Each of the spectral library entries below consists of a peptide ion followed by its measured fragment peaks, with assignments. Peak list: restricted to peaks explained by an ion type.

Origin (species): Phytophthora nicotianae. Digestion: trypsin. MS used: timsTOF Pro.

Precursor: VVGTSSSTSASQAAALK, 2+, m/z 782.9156
mass_to_charge 1564.8199, RelativeIntensity 100, ion parent
mass_to_charge 947.5220, RelativeIntensity 11, ion y10
mass_to_charge 846.4680, RelativeIntensity 9, ion y9
mass_to_charge 1208.6219, RelativeIntensity 7, ion y13
mass_to_charge 1121.5800, RelativeIntensity 6, ion y12
mass_to_charge 1348.6790, RelativeIntensity 6, ion y15-18
mass_to_charge 1465.7670, RelativeIntensity 6, ion y16
mass_to_charge 1034.5530, RelativeIntensity 6, ion y11
mass_to_charge 759.4370, RelativeIntensity 6, ion y8
mass_to_charge 688.4010, RelativeIntensity 4, ion y7
mass_to_charge 426.2390, RelativeIntensity 3, ion b5-18
mass_to_charge 1163.5699, RelativeIntensity 2, ion b13
mass_to_charge 600.2920, RelativeIntensity 2, ion b7-18
mass_to_charge 655.3350, RelativeIntensity 2, ion y14^2
mass_to_charge 618.3060, RelativeIntensity 2, ion b7
mass_to_charge 1292.6440, RelativeIntensity 2, ion y14-17
mass_to_charge 719.3570, RelativeIntensity 2, ion b8
mass_to_charge 1309.6580, RelativeIntensity 2, ion y14
mass_to_charge 877.4230, RelativeIntensity 1, ion b10
mass_to_charge 357.2170, RelativeIntensity 1, ion b4
mass_to_charge 1092.5160, RelativeIntensity 1, ion b12
Confidence: 99%

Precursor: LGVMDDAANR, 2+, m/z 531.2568
mass_to_charge 792.3350, RelativeIntensity 100, ion y7
mass_to_charge 661.2930, RelativeIntensity 63, ion y6
mass_to_charge 948.4260, RelativeIntensity 59, ion y9
mass_to_charge 891.4040, RelativeIntensity 20, ion y8
mass_to_charge 546.2640, RelativeIntensity 14, ion y5
mass_to_charge 1061.5100, RelativeIntensity 13, ion parent
mass_to_charge 431.2390, RelativeIntensity 8, ion y4
mass_to_charge 270.1830, RelativeIntensity 6, ion b3
mass_to_charge 343.1740, RelativeIntensity 3, ion y3-17
mass_to_charge 360.2000, RelativeIntensity 1, ion y3
mass_to_charge 613.2670, RelativeIntensity 1, ion b6-18
Confidence: 99%

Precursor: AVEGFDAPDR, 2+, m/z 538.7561
mass_to_charge 906.3970, RelativeIntensity 100, ion y8
mass_to_charge 777.3550, RelativeIntensity 78, ion y7
mass_to_charge 573.2660, RelativeIntensity 28, ion y5
mass_to_charge 720.3390, RelativeIntensity 25, ion y6
mass_to_charge 888.3890, RelativeIntensity 19, ion y8-18
mass_to_charge 458.2380, RelativeIntensity 16, ion y4
mass_to_charge 387.1980, RelativeIntensity 12, ion y3
mass_to_charge 503.2400, RelativeIntensity 4, ion y9^2
mass_to_charge 370.1740, RelativeIntensity 4, ion y3-17
mass_to_charge 300.1520, RelativeIntensity 2, ion b3
mass_to_charge 555.2550, RelativeIntensity 1, ion y5-18
mass_to_charge 453.7050, RelativeIntensity 1, ion y8^2
Confidence: 99%